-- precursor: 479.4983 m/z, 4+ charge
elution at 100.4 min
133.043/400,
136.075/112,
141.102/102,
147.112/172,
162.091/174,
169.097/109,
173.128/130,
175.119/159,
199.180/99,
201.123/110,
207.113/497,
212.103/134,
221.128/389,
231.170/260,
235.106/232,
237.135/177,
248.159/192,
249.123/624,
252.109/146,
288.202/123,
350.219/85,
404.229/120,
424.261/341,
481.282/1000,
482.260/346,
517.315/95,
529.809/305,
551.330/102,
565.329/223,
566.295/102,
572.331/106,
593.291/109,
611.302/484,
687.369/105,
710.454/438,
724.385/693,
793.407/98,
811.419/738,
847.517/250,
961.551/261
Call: VHLTDAEKSAVSC[+57.0215]LWAK [0.90]
Formula: C84H135N23O26S
Calculated mass: 1913.9669 Da
Precursor mass error: -1.5 ppm
Share of listed intensity explained: 17%
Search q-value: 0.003
Ions assigned: 133.04 C(cam) immonium | 147.11 y1 | 201.12 y2-NH3 | 237.14 b2 | 350.22 b3 | 404.23 y3 | 517.32 y4 | 566.30 b5 | 611.30 b12-NH3^2

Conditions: Proteins were subjected to digestion with trypsin. The instrument in this experiment was Q Exactive Plus.